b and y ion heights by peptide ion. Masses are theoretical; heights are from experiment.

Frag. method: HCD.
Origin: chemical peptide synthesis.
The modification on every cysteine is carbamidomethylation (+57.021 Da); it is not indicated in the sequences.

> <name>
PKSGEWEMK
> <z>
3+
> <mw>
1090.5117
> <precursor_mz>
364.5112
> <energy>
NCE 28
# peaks
  147.113: 78 [y(1)]
  185.608: 3 [b(4)^2]
  226.155: 28 [b(2)]
  250.129: 11 [b(5)^2]
  278.153: 100 [y(2)]
  297.141: 9 [y(4)^2]
  313.187: 5 [b(3)]
  343.169: 26 [b(6)^2]
  370.208: 5 [b(4)]
  407.196: 50 [y(3)]
  407.690: 16 [b(7)^2]
  473.210: 3 [b(8)^2]
  497.737: 20 [y(8)^2]
  499.251: 22 [b(5)]
  593.275: 59 [y(4)]
  685.330: 15 [b(6)]
  722.318: 2 [y(5)]
  779.339: 7 [y(6)]
  814.373: 17 [b(7)]
  866.371: 10 [y(7)]

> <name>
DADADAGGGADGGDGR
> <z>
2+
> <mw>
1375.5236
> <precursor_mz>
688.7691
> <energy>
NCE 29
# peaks
  187.071: 29 [b(2)]
  232.140: 25 [y(2)]
  302.098: 71 [b(3)]
  373.135: 28 [b(4)]
  461.210: 31 [y(5)]
  488.162: 8 [b(5)]
  559.199: 6 [b(6)]
  576.237: 6 [y(6)]
  704.296: 25 [y(8)]
  761.317: 32 [y(9)]
  818.339: 100 [y(10)]
  889.376: 45 [y(11)]
  1004.403: 40 [y(12)]
  1075.440: 8 [y(13)]

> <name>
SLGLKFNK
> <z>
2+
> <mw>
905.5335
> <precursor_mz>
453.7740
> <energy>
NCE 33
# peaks
  147.113: 13 [y(1)]
  201.123: 30 [b(2)]
  258.145: 20 [b(3)]
  261.156: 17 [y(2)]
  268.663: 1 [y(4)^2]
  325.205: 3 [y(5)^2]
  353.716: 23 [y(6)^2]
  371.229: 3 [b(4)]
  408.224: 40 [y(3)]
  410.258: 19 [y(7)^2]
  536.319: 27 [y(4)]
  646.392: 4 [b(6)]
  649.403: 9 [y(5)]
  706.425: 100 [y(6)]
  760.435: 2 [b(7)]
  819.509: 2 [y(7)]

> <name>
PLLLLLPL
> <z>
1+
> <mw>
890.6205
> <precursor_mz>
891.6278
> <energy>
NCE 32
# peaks
  211.144: 39 [b(2)]
  229.155: 10 [y(2)]
  324.228: 85 [b(3)]
  342.239: 8 [y(3)]
  437.312: 100 [b(4)]
  455.323: 2 [y(4)]
  550.396: 74 [b(5)]
  663.480: 11 [b(6)]